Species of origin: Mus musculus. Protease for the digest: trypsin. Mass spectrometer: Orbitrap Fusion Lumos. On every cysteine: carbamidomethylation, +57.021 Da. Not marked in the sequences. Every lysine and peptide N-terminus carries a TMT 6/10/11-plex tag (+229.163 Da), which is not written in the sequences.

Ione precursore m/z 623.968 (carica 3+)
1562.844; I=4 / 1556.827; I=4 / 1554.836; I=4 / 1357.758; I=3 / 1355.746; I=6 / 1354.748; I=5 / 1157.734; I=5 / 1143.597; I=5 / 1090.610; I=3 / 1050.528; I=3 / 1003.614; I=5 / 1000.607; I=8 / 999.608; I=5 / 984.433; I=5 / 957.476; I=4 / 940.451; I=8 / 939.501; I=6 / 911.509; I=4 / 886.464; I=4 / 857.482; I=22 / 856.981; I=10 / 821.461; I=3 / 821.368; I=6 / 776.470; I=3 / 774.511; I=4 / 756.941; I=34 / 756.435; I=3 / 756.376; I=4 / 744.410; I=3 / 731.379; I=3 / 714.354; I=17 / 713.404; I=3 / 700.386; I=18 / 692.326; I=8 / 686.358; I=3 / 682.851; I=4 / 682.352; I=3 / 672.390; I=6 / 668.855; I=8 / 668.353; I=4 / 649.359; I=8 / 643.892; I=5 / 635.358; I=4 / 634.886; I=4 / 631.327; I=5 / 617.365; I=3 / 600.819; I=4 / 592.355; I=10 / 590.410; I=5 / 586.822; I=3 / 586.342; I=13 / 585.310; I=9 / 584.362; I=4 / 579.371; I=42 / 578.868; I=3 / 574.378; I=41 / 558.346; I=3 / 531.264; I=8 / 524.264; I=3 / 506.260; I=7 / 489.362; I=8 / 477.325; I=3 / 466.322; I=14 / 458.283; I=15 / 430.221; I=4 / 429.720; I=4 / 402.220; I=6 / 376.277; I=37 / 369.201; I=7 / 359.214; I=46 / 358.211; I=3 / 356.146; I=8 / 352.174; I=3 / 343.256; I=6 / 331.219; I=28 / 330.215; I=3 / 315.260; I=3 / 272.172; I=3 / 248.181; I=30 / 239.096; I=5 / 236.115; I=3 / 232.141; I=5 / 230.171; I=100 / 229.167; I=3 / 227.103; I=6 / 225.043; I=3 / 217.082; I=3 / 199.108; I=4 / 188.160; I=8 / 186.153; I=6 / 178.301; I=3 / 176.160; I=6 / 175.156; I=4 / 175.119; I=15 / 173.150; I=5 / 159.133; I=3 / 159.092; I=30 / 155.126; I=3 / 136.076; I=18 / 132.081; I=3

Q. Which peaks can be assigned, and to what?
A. 175.119 y1 +R, 232.141 y2 +G, 369.201 y3 +H, 506.260 y4 +H, 692.326 y6 +GE, 821.368 y7 +E, 984.433 y8 +Y, 343.256 b1 +I, 458.283 b2 +D, 586.342 b3 +Q, 700.386 b4 +N, 886.464 b5 +W, 352.174 y3-NH3, 315.260 a1, 558.346 a3, 672.390 a4, 136.076 Imm-Y, 159.092 Imm-W, 230.171 intact tag

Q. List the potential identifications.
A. IDQNWYEGEHHGR
Posterior probability: 99%
Another precursor seems to contribute: EPEEPEKPTK [z=3] - 376.277 y1, 477.325 y2, 574.378 y3, 585.310 b3, 714.354 b4, 940.451 b6, 1157.734 y6